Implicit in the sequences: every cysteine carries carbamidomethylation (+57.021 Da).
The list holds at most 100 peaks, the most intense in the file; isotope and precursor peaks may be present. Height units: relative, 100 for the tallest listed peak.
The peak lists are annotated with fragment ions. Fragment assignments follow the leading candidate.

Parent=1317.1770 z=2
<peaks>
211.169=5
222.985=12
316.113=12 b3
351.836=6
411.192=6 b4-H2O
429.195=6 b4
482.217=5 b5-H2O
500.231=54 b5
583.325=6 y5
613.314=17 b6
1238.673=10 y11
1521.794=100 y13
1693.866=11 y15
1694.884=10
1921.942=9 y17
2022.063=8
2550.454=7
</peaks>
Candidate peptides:
1. EADIAIVDLGDPWTVLDQVHDALK, probability 0.90
Elemental formula: C118H185N29O39
Bonds covered: 9 of 23
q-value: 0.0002
From protein: Putative tRNA methyltransferase complex GCD14 subunit (NVIE_025600, A0A060HNW9)
Species: Nitrososphaera viennensis
Neutral mass: 2632.339 Da

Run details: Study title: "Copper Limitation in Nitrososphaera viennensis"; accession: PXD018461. Source species: Nitrososphaera viennensis EN76. Sample details: strain: EN76; material: cells; treatment: copper limitation (TETA chelator); time: 13 days; extract: TRIzol protein extract. The protein sample was treated with trypsin for digestion. Measured on Q Exactive Plus. Processing: isotope clusters collapsed and converted to charge 1; other peaks left as measured.